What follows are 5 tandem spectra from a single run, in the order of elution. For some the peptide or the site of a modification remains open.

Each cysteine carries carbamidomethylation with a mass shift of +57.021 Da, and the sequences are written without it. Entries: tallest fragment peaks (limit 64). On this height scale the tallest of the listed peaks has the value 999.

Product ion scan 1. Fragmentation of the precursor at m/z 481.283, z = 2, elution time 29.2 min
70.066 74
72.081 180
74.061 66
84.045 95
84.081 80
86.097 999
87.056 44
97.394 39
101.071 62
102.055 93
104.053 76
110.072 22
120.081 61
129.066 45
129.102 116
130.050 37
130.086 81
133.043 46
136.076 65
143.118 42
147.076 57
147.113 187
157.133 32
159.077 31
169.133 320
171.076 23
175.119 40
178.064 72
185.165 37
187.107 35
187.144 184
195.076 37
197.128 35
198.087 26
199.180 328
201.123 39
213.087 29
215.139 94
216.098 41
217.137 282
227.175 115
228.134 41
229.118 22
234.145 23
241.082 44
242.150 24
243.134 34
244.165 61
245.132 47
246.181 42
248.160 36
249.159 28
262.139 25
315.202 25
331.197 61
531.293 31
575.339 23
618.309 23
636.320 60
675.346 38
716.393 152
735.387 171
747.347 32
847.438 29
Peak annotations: no ion series assigned
Call: no reliable match
Observed mass: 960.551 Da

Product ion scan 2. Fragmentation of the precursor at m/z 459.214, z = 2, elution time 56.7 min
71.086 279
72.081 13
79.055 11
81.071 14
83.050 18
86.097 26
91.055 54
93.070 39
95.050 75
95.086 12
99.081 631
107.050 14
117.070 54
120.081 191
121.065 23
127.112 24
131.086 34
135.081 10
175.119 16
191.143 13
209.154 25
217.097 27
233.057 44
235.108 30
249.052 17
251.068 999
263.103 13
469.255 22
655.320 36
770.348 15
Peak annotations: no ion series assigned
Call: no confident match
Observed mass: 916.413 Da

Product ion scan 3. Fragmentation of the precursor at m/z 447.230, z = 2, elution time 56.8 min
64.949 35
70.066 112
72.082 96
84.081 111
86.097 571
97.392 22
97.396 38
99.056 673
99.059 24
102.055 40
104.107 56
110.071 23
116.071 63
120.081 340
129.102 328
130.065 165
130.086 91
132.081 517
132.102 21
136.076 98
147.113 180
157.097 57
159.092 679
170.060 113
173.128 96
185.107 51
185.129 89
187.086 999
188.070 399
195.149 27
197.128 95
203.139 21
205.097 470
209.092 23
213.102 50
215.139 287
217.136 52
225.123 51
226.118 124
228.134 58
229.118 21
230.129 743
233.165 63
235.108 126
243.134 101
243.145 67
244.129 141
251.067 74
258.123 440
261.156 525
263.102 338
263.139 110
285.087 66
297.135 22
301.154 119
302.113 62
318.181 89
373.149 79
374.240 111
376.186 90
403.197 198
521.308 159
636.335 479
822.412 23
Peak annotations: y1 147.11, y4 521.31, y4^2+ 261.16, y5 636.34, y6 822.41, b2 258.12, b3 373.15, y1-18 129.10, y1-17 130.09, y6-17^2+ 403.20, a2 230.13, imm V 72.08, imm K-17 84.08, imm W 159.09
Call: AWDM(ox)VKK
Match confidence: 30%
Competing matches: anything else - 70%
Observed mass: 892.445 Da

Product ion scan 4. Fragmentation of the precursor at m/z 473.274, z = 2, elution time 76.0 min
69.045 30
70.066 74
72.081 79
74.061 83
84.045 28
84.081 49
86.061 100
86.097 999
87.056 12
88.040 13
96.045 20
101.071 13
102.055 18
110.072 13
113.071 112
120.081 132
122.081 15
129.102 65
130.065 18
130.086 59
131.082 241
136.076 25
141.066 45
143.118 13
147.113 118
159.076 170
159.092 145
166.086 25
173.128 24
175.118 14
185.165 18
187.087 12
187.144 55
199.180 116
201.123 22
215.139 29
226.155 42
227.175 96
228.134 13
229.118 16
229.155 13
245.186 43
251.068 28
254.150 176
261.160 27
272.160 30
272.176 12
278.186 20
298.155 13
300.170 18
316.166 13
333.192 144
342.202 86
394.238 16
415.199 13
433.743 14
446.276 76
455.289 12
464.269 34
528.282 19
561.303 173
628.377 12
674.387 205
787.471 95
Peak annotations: y1 175.12, y3 333.19, y4 446.28, y5 561.30, y6 674.39, y7 787.47, y7^2+ 394.24, b2 159.08, b3 272.16, y3-17 316.17, b2-18 141.07, b3-18 254.15, a1 74.06, a2 131.08, precursor-18^2+ 464.27, internal LI-28 199.18, internal ID-28 201.12, internal LI 227.18, internal ID 229.12, internal LID 342.20, internal LIDL 455.29, imm L/I 86.10, imm D 88.04
Call: TGLIDLGTR
Match confidence: 80%
Competing matches: anything else - 20%
Observed mass: 944.533 Da

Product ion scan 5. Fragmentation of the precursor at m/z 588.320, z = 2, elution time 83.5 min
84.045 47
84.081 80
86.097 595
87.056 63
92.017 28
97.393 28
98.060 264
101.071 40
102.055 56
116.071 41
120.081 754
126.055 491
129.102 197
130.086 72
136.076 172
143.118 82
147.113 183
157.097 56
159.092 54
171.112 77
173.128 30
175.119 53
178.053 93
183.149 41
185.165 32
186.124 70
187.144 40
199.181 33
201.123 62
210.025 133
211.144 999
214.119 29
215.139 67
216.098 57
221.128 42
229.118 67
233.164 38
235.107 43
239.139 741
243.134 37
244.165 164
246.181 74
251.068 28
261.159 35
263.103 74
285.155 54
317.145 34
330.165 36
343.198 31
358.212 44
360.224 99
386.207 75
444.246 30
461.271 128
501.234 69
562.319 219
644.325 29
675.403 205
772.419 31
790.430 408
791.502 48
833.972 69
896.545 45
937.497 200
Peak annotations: y1 147.11, y4 461.27, y5 562.32, y6 675.40, y7 790.43, y1-18 129.10, y1-17 130.09, y4-17 444.25, y7-18 772.42, internal DLT 330.17, imm Q-17 84.05, imm K-17 84.08, imm L/I 86.10, imm N 87.06, imm Q 101.07
Call: TRQDLTNSLK
Match confidence: 75%
Competing matches: anything else - 25%
Observed mass: 1174.625 Da

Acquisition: Digestion protease: trypsin. MS/MS on Q Exactive, fragmentation by HCD.